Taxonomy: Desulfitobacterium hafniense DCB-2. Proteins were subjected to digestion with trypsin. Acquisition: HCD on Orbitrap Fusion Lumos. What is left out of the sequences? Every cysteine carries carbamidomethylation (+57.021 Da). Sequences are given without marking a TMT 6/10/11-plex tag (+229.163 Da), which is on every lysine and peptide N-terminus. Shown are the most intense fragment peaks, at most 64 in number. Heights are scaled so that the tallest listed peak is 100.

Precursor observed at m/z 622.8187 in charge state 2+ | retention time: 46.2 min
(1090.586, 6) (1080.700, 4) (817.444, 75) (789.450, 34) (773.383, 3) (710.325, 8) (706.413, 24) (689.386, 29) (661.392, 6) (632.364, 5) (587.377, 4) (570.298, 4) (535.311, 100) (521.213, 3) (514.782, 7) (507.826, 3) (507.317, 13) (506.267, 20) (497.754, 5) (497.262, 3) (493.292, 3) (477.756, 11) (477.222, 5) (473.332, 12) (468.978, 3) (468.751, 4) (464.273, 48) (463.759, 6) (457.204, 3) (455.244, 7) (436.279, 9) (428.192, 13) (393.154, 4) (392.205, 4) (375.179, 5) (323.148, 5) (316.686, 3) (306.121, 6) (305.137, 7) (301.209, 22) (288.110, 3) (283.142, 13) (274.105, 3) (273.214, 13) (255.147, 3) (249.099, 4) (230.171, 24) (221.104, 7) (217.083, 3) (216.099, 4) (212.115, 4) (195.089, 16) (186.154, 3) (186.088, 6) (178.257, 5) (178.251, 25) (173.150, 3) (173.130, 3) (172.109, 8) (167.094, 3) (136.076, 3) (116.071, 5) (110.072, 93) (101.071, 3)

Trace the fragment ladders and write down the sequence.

Precursor m/z 622.8187 at 2+ works out to 1243.623 Da neutral mass.

b ladder, starting at 1.007 for a proton, read from the N-terminus:
b1 301.209: +300.202 = A with the terminal +229.16
b2 464.273: +163.064 = Y
b3 535.311: +71.038 = A
b4 632.364: +97.053 = P
b5 689.386: +57.022 = G
b6 817.444: +128.058 = Q
Difference between MH+ less water and the last b ion: 409.18 = a gap, not read here

Reading, N- to C-terminus: AYAPGQ(409.18 Da) (unresolved stretches are given as masses).

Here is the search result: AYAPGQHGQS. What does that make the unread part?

409.18 = HGQS (calculated 409.171)
Total: 1243.615 Da calculated, 1243.623 Da from the precursor.

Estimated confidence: almost certain
Peaks accounted for: 101.071 is imm(Q) | 110.072 is imm(H) | 136.076 is imm(Y) | 167.094 is internal HG-CO | 186.088 is internal GQ | 195.089 is internal HG | 216.099 is y2-H2O | 217.083 is y2-NH3 | 230.171 is tag ion | 273.214 is a1 | 274.105 is y3-NH3 | 283.142 is internal PGQ | 301.209 is b1 | 323.148 is internal GQH | 428.192 is y4 | 436.279 is a2 | 464.273 is b2 | 468.751 is b7-H2O++ | 477.222 is internal PGQHG | 477.756 is b7++ | 497.262 is b8-H2O++ | 497.754 is b8-NH3++ | 506.267 is b8++ | 507.317 is a3 | 535.311 is b3 | 570.298 is b9++ | 632.364 is b4 | 661.392 is a5 | 689.386 is b5 | 710.325 is y7 | 789.450 is a6 | 817.444 is b6